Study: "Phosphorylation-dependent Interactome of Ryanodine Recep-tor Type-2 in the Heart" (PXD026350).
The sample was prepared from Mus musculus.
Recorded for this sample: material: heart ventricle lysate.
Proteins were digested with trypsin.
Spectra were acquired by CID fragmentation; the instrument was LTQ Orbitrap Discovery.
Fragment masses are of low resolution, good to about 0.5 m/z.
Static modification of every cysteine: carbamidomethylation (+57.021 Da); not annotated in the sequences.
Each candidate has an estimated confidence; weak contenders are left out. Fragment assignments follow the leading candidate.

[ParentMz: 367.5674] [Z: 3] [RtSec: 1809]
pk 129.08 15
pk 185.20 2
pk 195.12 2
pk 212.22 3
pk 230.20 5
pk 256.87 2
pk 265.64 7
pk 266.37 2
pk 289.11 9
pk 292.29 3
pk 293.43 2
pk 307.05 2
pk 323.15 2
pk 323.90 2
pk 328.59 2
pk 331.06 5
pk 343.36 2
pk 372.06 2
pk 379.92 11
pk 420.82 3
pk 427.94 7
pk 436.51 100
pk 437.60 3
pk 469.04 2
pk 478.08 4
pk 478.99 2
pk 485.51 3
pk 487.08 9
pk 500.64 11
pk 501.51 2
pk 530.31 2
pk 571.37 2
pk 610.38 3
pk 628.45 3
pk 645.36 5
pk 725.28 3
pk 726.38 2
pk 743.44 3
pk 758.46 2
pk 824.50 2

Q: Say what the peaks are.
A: y4 at 530.31; y4++ at 265.64; y5 at 645.36; y5++ at 323.15; y6 at 758.46; y6++ at 379.92; y7++ at 436.51; y8++ at 500.64; b2 at 230.20; b5 at 571.37; b7++ at 420.82; b8++ at 478.08; y1-H2O at 129.08; b2-H2O at 212.22

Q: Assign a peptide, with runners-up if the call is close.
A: TKLIDRLNK
Certainty: high

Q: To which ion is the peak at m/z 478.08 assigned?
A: m/z 478.08 is identified as b8++, representing the first 8 residues (TKLIDRLN), charge 2+.